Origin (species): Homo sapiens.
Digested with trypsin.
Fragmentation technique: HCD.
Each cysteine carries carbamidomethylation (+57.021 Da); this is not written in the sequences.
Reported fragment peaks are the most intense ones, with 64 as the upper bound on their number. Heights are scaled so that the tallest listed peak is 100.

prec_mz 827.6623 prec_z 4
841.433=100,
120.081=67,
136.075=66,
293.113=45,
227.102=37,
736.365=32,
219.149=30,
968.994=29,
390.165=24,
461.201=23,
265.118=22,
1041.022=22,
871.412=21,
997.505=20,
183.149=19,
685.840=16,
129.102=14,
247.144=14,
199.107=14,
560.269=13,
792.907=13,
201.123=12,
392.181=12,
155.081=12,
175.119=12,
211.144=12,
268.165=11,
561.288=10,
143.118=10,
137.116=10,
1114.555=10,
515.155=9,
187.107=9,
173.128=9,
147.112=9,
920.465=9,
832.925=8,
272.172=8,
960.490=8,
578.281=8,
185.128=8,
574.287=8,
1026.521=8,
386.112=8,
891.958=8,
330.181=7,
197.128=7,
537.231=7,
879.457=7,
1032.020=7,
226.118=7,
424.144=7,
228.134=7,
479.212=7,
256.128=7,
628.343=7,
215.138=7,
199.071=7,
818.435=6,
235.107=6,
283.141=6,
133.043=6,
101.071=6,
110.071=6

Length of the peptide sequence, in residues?
31 residues long.

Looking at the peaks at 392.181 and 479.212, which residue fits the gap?
The distance between the peaks is 87.031, which fits the residue mass of serine (S), 87.032.

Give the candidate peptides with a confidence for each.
{"YEVSVIPEYFSGPGTPLTGNAATEEVRGNPR": 0.99}

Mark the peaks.
175.119 is y1, 272.172 is y2, 685.840 is y13 2+, 736.365 is y14 2+, 792.907 is y15 2+, 841.433 is y16 2+, 561.288 is y16 3+, 891.958 is y17 2+, 920.465 is y18 2+, 968.994 is y19 2+, 997.505 is y20 2+, 1041.022 is y21 2+, 1114.555 is y22 2+, 293.113 is b2, 392.181 is b3, 479.212 is b4, 578.281 is b5, 832.925 is y16-NH3 2+, 1032.020 is y21-H2O 2+, 461.201 is b4-H2O, 560.269 is b5-H2O, 265.118 is a2, 155.081 is int GP, 183.149 is int IP-CO, 187.107 is int VS, 197.128 is int LT-H2O, 199.107 is int TP, 211.144 is int IP, 215.138 is int LT, 227.102 is int PE, 235.107 is int FS, 256.128 is int PGT, 390.165 is int PEY, 537.231 is int PEYF, 120.081 is Imm-F, 136.075 is Imm-Y

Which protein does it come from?
Collagen alpha-1(XII) chain (COL12A1, Q99715), residues 788 to 818.

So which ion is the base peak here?
m/z 841.433 corresponds to y16 2+, i.e. the last 16 residues (PLTGNAATEEVRGNPR), charge 2+.

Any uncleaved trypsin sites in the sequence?
1 altogether: after R27.